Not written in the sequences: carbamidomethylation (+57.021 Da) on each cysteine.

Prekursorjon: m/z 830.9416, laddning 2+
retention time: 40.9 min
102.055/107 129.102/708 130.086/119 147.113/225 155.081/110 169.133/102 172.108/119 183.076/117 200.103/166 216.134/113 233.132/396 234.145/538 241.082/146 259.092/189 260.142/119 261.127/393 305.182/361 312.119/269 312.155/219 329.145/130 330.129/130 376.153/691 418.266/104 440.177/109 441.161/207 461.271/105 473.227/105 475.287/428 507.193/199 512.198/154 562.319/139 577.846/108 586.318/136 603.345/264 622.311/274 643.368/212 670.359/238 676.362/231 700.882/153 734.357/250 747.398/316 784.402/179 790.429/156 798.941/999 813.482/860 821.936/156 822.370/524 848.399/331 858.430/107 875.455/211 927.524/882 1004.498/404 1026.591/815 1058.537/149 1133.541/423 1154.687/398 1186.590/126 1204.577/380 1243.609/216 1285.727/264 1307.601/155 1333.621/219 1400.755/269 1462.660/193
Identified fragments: 147.113 is y1, 234.145 is y2, 305.182 is y3, 418.266 is y4, 475.287 is y5, 603.345 is y6, 813.482 is y8, 927.524 is y9, 1026.591 is y10, 1154.687 is y11, 577.846 is y11²⁺, 1285.727 is y12, 643.368 is y12²⁺, 1400.755 is y13, 700.882 is y13²⁺, 261.127 is b2, 376.153 is b3, 507.193 is b4, 734.357 is b6, 848.399 is b7, 473.227 is b8²⁺, 1058.537 is b9, 1186.590 is b10, 1243.609 is b11, 622.311 is b11²⁺, 129.102 is y1-H2O, 130.086 is y1-NH3, 216.134 is y2-H2O, 586.318 is y6-NH3, 312.155 is b3-CH4SO, 670.359 is b6-CH4SO, 784.402 is b7-CH4SO, 233.132 is a2, 798.941 is p-CH4SO²⁺, 821.936 is p-H2O²⁺, 260.142 is MK internal
Match: M[Oxidation]LDMKVNPIQGLASK 0.99
PTMs: oxidation on M1; Monoisotopic mass: 1659.8688 Da; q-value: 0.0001; From protein: Cytochrome c oxidase subunit 4 isoform 1, mitochondrial (COX4I1, P13073); Protein positions: 145-159; Taxon: Homo sapiens
Probable co-eluting peptide: QAEEAEEQANTNLSK (2+, m/z 831.38): 200.103 is b2, 329.145 is b3, 461.271 is y4, 562.319 is y5, 676.362 is y6, 747.398 is y7, 875.455 is y8, 1004.498 is y9, 1133.541 is y10, 1204.577 is y11, 1333.621 is y12, 1462.660 is y13

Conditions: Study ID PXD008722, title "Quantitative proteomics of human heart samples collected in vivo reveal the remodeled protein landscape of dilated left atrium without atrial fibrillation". The sample comes from Homo sapiens. Recorded for this sample: material: right atrium biopsy; clinical group: mitral valve regurgitation; fraction: 5. The proteins had been digested by trypsin. How were the spectra acquired? On Q Exactive, using HCD.